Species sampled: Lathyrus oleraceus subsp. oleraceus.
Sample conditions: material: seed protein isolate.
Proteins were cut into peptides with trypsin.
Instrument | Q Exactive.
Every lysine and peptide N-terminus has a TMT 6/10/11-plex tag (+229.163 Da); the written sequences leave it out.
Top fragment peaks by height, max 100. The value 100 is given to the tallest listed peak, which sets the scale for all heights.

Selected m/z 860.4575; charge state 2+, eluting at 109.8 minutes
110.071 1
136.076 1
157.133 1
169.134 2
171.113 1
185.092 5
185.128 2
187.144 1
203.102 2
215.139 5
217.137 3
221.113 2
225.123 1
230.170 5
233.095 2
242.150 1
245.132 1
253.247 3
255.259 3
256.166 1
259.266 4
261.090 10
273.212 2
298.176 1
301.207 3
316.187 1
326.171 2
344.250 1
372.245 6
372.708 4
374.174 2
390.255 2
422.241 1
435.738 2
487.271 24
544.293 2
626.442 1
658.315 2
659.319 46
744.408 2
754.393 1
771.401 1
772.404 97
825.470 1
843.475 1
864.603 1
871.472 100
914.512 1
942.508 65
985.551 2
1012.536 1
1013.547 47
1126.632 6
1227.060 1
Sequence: AAN[+0.9840]GDIVAAIMELTT
Confidence in the match: 99%
Molecular formula: C71[13C]4H127N16[15N]O26S | Error: +2.4 ppm | Intensity explained: 91% | Bonds covered: 11 of 14 | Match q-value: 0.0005 | Taxon: Pisum sativum | Order not fixed by the main ion series: M11-L13
Labelled peaks: [(157.133, "internal-AI-CO"), (171.113, "internal-VA"), (185.128, "internal-AI"), (187.144, "internal-LT-CO"), (203.102, "y2-H2O"), (215.139, "internal-LT"), (217.137, "internal-IM-CO"), (221.113, "y2"), (230.170, "cleaved tag"), (233.095, "internal-ME-CO"), (242.150, "internal-VAA"), (245.132, "internal-IM"), (256.166, "internal-AAI"), (261.090, "internal-ME"), (273.212, "a1"), (301.207, "b1"), (316.187, "y3-H2O"), (344.250, "a2"), (372.245, "b2"), (374.174, "internal-IME"), (487.271, "b3"), (544.293, "b4"), (659.319, "b5"), (744.408, "a6"), (754.393, "b6-H2O"), (772.404, "b6"), (843.475, "a7"), (871.472, "b7"), (914.512, "a8"), (942.508, "b8"), (985.551, "a9"), (1013.547, "b9"), (1126.632, "b10")]